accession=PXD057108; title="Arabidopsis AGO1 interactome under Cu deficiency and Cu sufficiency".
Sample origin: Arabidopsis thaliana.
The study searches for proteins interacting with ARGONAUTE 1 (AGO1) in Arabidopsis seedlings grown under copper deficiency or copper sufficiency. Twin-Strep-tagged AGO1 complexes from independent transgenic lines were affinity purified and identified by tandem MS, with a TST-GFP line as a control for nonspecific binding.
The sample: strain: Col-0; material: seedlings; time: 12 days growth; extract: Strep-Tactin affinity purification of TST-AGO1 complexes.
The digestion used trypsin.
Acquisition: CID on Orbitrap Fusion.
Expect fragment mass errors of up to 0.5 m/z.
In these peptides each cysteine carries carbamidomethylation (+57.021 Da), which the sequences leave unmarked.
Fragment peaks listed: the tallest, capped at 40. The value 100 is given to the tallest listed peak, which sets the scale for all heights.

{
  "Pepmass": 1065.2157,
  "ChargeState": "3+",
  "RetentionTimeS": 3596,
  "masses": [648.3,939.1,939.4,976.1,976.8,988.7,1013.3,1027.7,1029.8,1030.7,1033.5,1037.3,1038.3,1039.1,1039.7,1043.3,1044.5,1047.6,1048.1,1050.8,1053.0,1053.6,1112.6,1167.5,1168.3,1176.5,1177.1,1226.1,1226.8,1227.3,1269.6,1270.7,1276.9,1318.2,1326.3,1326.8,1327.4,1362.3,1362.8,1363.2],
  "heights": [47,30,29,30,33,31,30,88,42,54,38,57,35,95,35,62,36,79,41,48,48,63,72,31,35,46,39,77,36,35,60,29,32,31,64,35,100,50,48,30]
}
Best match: LGATQANSVQSADAISAYQ[Deamidated]QALDLKPNYVR (35%); else LGATQANSVQSADAISAYQQ[Deamidated]ALDLKPNYVR (30%); else LGATQANSVQSADAISAYQQALDLKPN[Deamidated]YVR (15%)
Too few site-determining ions to place the modification firmly.
Neutral mass: 3192.625 Da
Peaks accounted for (best match): 648.3: y5, 939.4: b19++, 976.1: y17++, 1033.5: y18++, 1039.1: b21++, 1112.6: y20++, 1176.5: y21++, 1226.1: y22++, 1269.6: y23++, 1326.8: y24++, 1362.3: y25++